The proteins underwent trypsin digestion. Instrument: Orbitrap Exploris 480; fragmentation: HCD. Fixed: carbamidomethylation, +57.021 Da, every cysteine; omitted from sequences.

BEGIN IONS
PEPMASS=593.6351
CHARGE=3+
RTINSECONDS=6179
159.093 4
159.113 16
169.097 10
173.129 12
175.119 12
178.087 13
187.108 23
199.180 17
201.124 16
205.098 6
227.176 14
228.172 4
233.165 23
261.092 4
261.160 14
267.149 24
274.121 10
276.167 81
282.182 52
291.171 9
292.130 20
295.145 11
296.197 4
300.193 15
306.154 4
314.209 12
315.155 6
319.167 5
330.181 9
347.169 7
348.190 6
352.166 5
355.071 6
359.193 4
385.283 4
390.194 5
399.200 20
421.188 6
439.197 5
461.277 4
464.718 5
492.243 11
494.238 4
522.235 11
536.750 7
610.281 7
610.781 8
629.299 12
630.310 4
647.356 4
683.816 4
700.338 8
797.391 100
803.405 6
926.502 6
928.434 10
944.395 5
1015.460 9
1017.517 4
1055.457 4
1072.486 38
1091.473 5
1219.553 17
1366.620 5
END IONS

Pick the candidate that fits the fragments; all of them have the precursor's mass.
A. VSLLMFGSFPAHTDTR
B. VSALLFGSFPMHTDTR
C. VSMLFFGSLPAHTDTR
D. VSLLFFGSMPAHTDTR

Best fit: D
How many b and y ions does each candidate match? 12 for A, 7 for B, 9 for C and 19 for D.

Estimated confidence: 99%
Peak identities: 159.113 = a_2, 169.097 = b_2-18, 173.129 = internal SL-28, 175.119 = y_1, 187.108 = b_2, 199.180 = internal LL-28, 201.124 = internal SL, 205.098 = internal FG, 227.176 = internal LL, 233.165 = internal LF-28, 261.160 = internal LF, 267.149 = internal FF-28, 274.121 = internal FGS-18, 276.167 = y_2, 282.182 = b_3-18, 292.130 = internal FGS, 295.145 = internal FF, 296.197 = internal SLL-18, 300.193 = b_3, 306.154 = internal PAH, 314.209 = internal SLL, 315.155 = y_5(2+), 352.166 = internal FFG, 390.194 = y_7-18(2+), 399.200 = y_7(2+), 439.197 = internal FFGS, 461.277 = internal SLLF, 464.718 = y_8(2+), 492.243 = y_4, 522.235 = internal PAHTD, 536.750 = y_10(2+), 610.281 = y_11(2+), 610.781 = y_11(2+) 13C, 629.299 = y_5, 683.816 = y_12(2+), 700.338 = y_6, 797.391 = y_7, 928.434 = y_8, 1015.460 = y_9, 1055.457 = y_10-17, 1072.486 = y_10, 1219.553 = y_11, 1366.620 = y_12